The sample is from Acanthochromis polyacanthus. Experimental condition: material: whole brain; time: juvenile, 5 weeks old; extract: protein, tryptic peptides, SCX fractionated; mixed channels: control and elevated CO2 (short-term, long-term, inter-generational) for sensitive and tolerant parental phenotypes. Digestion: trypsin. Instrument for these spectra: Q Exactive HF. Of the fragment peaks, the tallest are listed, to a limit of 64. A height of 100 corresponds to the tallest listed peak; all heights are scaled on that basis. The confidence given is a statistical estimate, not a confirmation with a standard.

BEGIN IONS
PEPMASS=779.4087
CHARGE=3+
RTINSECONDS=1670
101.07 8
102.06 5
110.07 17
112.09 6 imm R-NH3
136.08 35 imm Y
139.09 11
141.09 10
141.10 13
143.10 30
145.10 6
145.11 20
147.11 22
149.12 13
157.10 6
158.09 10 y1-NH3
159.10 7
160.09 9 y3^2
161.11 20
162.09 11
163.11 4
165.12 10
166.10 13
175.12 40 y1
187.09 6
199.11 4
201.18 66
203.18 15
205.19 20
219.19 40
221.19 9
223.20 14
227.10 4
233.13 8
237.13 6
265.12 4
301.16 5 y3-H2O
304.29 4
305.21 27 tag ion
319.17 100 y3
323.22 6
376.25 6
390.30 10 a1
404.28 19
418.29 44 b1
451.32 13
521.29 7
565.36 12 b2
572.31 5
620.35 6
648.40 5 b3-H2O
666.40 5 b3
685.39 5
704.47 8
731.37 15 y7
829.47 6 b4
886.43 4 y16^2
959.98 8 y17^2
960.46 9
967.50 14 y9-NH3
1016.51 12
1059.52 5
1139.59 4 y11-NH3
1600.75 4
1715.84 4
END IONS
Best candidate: [iTRAQ8plex]-LFTYTYSTAPRPSIDGSR (prob. 90%)
Modified residues: an iTRAQ 8-plex tag on the N-terminus
Formula: C98[13C]7H162N27[15N]O32
Matched intensity: 40%
Neutral mass: 2335.204 Da
Stretches of unproven order: T5-R11, P12-D15, G16-S17